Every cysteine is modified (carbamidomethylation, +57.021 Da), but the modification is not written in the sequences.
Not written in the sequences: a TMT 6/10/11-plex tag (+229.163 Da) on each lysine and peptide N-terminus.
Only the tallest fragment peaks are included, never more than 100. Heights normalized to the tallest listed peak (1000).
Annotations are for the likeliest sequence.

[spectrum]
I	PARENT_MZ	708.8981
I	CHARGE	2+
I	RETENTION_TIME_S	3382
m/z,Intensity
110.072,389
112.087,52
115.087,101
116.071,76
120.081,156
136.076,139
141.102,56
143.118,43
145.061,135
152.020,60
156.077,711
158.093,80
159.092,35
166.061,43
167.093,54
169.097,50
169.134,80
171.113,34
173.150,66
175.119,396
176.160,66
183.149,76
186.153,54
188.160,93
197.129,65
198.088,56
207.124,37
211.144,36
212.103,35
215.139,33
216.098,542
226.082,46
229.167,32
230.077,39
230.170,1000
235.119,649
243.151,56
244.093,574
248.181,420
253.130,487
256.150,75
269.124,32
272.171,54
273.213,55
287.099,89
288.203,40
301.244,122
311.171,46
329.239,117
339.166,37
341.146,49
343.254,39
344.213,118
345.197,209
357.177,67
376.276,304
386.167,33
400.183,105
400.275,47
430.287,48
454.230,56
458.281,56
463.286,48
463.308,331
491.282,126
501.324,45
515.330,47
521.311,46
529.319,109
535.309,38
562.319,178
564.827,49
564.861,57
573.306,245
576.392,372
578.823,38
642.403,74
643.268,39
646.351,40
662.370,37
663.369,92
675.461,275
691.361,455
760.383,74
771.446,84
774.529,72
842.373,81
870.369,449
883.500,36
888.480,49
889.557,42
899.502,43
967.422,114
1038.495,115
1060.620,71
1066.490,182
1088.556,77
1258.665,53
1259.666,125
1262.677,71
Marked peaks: 175.119 (y1+), 646.351 (y5+), 888.480 (y7+), 1088.556 (y9+), 329.239 (b1+), 400.275 (b2+), 529.319 (b3+), 642.403 (b4+), 771.446 (b5+), 899.502 (b6+), 158.093 (y1-NH3+), 301.244 (a1+), 501.324 (a3+), 112.087 (immonium R-NH3), 230.170 (cleaved tag)
Best match: VAELEQTLER
Conf.: 0.90
Calculated mass: 1415.7823 Da; Error: -0.5 ppm; Intensity explained: 17%; Bonds covered: 7 of 9; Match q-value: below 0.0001; Order taken from the database: T7-E9

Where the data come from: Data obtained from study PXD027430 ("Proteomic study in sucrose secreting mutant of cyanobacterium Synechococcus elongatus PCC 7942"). The sample derives from Synechococcus elongatus PCC 7942 = FACHB-805. Sample details: strain: PCC 7942. Protease for the digest: trypsin. Run on Q Exactive HF.